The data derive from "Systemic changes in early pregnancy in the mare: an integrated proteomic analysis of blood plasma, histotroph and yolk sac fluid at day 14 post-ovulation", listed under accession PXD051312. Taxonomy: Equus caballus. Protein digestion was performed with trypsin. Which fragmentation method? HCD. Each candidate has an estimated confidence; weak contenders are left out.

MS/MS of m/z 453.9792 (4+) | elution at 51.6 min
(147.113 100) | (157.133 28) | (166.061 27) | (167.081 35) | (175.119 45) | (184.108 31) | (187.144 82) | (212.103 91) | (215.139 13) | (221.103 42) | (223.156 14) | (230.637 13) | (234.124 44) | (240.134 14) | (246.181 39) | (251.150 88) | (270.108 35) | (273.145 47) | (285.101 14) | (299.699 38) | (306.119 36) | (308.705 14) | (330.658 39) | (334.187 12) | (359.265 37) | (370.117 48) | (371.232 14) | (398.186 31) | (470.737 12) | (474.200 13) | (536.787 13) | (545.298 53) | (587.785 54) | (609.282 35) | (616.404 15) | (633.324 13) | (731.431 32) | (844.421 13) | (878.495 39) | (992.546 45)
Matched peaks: 147.113 y1; 184.108 int PN-CO; 212.103 int PN; 223.156 a2; 246.181 y2; 251.150 b2; 270.108 int PGD; 285.101 int HM(+15.99); 299.699 y5-H2O++; 308.705 y5++; 334.187 b3-CH4SO; 359.265 y3; 371.232 int EKL; 398.186 b3; 474.200 int DPNF; 536.787 y9-NH3++; 545.298 y9++; 609.282 b6; 616.404 y5; 731.431 y6; 878.495 y7; 992.546 y8
Proposed peptide: LHM(+15.99)GPGDPNFDEKLVK
Assignment confidence: almost certain
Modified residues: oxidation on M3
Chemical formula: C80H125N21O25S
Calculated mass: 1811.8876 Da
Precursor error: +0.0 ppm
Matched intensity: 57%
Neutral mass: 1811.888 Da
Cleavage: one end was not made by the enzyme
Order not fixed by the main ion series: L1-H2, G4-G6, E12-K13